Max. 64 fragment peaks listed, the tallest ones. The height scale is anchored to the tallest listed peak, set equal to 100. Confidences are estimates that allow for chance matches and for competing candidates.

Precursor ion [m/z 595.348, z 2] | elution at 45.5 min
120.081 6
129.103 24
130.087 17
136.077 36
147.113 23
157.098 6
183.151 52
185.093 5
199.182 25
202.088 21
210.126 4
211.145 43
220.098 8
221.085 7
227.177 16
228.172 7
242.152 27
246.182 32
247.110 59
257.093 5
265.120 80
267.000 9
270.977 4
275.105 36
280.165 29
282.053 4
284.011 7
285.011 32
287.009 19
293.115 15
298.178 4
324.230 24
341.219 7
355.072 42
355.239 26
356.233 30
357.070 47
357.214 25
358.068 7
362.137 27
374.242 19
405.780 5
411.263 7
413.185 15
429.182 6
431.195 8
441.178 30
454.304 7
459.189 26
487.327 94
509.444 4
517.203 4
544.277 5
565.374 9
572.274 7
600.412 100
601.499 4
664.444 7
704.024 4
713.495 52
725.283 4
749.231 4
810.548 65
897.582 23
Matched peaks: 600.41 y5, 487.33 y4, 265.12 a2, 810.55 y7, 183.15 internal PL-28, 713.50 y6, 211.15 internal PL, 136.08 Imm-Y, 275.11 b2-18, 246.18 y2, 356.23 y3-18, 280.17 internal SPL-18, 242.15 internal LQ, 362.14 b3-18, 459.19 b4-18, 355.24 internal LLQ, 357.21 y3-17, 199.18 internal LL-28, 324.23 internal PLL, 129.10 y1-18, 897.58 y8, 147.11 y1, 374.24 y3, 130.09 y1-17, 227.18 internal LL, 293.12 b2, 565.37 internal PLLLQ, 454.30 internal LLQV, 228.17 y2-18, 664.44 internal PLLLQV, 341.22 internal LQV, 572.27 b5-18, 411.26 internal SPLL, 157.10 internal SP-28, 185.09 internal SP, 405.78 y7^2, 298.18 internal SPL
Sequences that fit:
1) EYSPLLLQVK (confident)
Modifications: none; Theoretical neutral mass: 1188.6754 Da; Matched intensity: 74%; Backbone bonds with an ion: 8 of 9; Source protein: GATOR1 complex protein DEPDC5 (DEPDC5, O75140); Location: 47-56; Species: Homo sapiens; Order not shown by the fragments: E1-Y2

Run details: This sample is of Homo sapiens origin. Fragment ions were generated by HCD.